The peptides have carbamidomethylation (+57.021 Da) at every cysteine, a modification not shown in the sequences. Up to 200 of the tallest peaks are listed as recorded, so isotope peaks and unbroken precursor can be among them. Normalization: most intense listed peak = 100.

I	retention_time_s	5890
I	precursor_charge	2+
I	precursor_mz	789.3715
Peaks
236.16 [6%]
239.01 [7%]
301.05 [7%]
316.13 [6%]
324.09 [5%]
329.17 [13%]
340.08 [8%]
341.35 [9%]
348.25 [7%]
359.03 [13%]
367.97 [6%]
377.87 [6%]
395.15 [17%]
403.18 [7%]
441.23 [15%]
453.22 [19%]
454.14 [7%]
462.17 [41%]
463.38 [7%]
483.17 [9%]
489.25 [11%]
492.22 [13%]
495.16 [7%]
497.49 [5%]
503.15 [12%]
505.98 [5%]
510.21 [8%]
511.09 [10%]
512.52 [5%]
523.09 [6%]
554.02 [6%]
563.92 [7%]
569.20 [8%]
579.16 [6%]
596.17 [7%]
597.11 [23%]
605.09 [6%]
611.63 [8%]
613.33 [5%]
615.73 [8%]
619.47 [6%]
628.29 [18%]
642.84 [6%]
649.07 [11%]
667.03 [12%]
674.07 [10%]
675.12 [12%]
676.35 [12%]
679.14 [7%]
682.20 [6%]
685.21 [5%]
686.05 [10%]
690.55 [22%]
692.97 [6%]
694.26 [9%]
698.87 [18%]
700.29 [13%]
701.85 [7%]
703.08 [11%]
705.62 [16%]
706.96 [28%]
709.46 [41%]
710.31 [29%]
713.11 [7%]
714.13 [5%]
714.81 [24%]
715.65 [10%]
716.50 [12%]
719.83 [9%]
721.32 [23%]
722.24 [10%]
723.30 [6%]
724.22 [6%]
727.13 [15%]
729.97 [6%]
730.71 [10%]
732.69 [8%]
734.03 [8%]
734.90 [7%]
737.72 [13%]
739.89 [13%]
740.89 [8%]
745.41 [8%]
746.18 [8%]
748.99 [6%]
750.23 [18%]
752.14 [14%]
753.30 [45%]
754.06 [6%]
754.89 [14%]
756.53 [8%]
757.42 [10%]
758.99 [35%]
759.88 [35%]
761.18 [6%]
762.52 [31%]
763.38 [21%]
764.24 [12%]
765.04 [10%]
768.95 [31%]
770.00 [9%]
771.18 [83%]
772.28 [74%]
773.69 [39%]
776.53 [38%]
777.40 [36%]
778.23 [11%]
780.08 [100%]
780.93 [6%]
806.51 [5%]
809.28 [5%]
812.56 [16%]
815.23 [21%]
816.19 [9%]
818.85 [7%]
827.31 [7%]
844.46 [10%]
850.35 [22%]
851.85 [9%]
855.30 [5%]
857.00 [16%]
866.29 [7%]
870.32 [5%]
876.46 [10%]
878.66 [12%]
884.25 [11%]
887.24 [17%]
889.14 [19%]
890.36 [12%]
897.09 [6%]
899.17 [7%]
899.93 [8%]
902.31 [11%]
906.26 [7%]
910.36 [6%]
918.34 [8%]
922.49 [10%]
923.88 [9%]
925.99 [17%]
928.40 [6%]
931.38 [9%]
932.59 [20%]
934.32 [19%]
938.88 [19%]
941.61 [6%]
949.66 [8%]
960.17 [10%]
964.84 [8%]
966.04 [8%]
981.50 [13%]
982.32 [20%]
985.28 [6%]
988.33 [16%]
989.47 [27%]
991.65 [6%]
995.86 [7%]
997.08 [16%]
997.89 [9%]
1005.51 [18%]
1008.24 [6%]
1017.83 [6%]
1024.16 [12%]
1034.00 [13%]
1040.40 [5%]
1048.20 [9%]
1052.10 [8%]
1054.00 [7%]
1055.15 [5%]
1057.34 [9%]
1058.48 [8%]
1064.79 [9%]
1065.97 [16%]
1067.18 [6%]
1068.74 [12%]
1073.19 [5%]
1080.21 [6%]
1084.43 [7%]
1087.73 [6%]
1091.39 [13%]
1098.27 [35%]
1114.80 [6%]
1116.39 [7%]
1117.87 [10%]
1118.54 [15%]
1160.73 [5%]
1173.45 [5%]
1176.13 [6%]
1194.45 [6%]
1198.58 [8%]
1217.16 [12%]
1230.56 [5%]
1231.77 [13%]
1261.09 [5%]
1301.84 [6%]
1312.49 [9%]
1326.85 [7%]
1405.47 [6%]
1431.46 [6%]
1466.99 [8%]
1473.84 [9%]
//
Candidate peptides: {"(+43.01)-DSTYSMSSTLTLTK": "80%"}
Fragment annotation:
ion	m/z
y4	462.17
b4	510.21
a5	569.20
b5-18	579.16
b5	597.11
y6	676.35
y7	763.38
y7 isotope	764.24
prec-18(2+)	780.08
b7	815.23
b7 isotope	816.19
y8	850.35
b8-18	884.25
b8	902.31
y9	981.50
b9-18	985.28
b10-18	1098.27
b10	1116.39
b12-18	1312.49
b13	1431.46

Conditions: Enzyme: trypsin. Data were collected with CID fragmentation on Orbitrap Fusion. Fragments were measured at unit resolution, so match them within 0.5 m/z.